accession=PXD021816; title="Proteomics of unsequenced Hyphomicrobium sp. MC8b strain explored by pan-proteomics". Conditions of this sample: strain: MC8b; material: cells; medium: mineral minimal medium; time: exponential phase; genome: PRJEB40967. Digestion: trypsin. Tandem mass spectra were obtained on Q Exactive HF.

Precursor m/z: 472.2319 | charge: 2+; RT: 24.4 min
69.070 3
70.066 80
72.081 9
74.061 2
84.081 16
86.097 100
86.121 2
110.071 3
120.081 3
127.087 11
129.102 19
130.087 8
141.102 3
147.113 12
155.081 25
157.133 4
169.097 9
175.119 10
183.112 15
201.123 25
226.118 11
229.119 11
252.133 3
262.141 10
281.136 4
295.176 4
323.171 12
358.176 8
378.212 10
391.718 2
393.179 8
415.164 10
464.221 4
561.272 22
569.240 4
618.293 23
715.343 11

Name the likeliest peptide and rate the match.
IDPGPAMDK
Confidence in the match: confident, 99%
Competing matches: none

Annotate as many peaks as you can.
147.113 y1, 262.141 y2, 393.179 y3, 464.221 y4, 561.272 y5, 281.136 y5^2, 618.293 y6, 715.343 y7, 358.176 y7^2, 229.119 b2, 129.102 y1-18, 130.087 y1-17, 201.123 a2, 127.087 int PG-28, 141.102 int PA-28, 155.081 int PG, 169.097 int PA, 226.118 int GPA, 252.133 int PGP, 323.171 int PGPA, 415.164 int PAMD, 569.240 int PGPAMD, 70.066 imm P, 84.081 imm K-17, 86.097 imm L/I

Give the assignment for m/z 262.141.
That's y2 at m/z 262.141, in other words the last 2 residues (DK), charge 1+.

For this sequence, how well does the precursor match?
The calculated m/z comes out at 472.2313, for an error of +1.2 ppm.